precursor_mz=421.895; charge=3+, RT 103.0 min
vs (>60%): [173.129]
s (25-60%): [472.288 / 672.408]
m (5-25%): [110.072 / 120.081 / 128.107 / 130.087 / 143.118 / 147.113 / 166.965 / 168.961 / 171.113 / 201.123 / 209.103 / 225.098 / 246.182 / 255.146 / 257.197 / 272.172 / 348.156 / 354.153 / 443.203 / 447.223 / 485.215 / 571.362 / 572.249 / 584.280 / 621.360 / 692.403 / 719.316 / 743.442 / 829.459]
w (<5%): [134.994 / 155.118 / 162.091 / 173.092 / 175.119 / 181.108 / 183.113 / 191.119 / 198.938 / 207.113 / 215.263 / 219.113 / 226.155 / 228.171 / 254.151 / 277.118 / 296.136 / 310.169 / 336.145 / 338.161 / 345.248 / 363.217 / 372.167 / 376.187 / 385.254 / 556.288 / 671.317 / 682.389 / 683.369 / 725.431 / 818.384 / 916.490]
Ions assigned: y1 +K 147.11, y2 +V 246.18, y3 +V 345.25, y3 2+ 173.13, y5 +FE 621.36, y6 +A 692.40, y7 +H 829.46, y8 +S 916.49, b2 +SL 201.12, y1-NH3 130.09, y2-H2O 228.17, b2-H2O 183.11, HA-CO internal 181.11, AF-CO internal 191.12, HA internal 209.10, AF internal 219.11, SH internal 225.10, FE internal 277.12, SHA internal 296.14, AFE internal 348.16, FSH-H2O internal 354.15, FSH internal 372.17, FEV internal 376.19, FSHA internal 443.20, AFEV internal 447.22, HAFE internal 485.22, immonium H 110.07, immonium F 120.08
Proposed peptide: SLFSHAFEVVK, 0.99
Chemical formula: C60H90N14O16; Theoretical neutral mass: 1262.6659 Da; Explained intensity: 54%; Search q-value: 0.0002; Order not fixed by the main ion series: S1-L2, F7-E8
Likely also present: VATVSLPR/2 at m/z 421.76, with b2 171.11, y1 175.12, y2 272.17, y3 385.25, y4 472.29, y6 672.41, y7 743.44

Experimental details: The proteins had been digested by trypsin. The peptides were measured on Q Exactive HF.